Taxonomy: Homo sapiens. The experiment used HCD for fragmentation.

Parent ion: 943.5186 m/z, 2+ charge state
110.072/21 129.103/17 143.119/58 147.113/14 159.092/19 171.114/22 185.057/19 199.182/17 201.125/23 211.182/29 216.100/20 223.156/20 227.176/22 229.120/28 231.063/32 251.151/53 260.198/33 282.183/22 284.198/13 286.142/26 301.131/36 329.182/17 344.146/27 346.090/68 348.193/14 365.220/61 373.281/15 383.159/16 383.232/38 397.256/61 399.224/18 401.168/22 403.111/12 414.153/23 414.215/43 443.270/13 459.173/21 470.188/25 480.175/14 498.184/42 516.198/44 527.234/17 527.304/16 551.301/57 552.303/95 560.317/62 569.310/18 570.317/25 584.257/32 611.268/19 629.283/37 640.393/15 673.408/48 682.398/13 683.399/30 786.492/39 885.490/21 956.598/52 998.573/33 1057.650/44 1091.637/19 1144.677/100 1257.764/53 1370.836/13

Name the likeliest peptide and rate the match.
GIDDDLLSTGIILYHLK
Estimated probability: 0.99

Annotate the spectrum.
147.113,y1
260.198,y2
397.256,y3
560.317,y4
673.408,y5
786.492,y6
956.598,y8
1057.650,y9
1144.677,y10
1257.764,y11
1370.836,y12
171.114,b2
286.142,b3
401.168,b4
516.198,b5
629.283,b6
129.103,y1-H2O
383.159,b4-H2O
498.184,b5-H2O
611.268,b6-H2O
143.119,a2
199.182,internal LL-CO
201.125,internal LS
223.156,internal HL-CO
227.176,internal LL
229.120,internal ID
231.063,internal DD
251.151,internal HL
284.198,internal GII
301.131,internal YH
344.146,internal IDD
346.090,internal DDD
414.215,internal LYH
459.173,internal IDDD
527.304,internal ILYH
110.072,immonium H

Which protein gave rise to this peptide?
Kinesin-like protein KIF16B (KIF16B, Q96L93), residues 458 to 474.

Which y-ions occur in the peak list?
y1, y2, y3, y4, y5, y6, y8, y9, y10, y11 and y12.

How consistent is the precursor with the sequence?
The computed m/z is 943.5171; the error is therefore +1.6 ppm.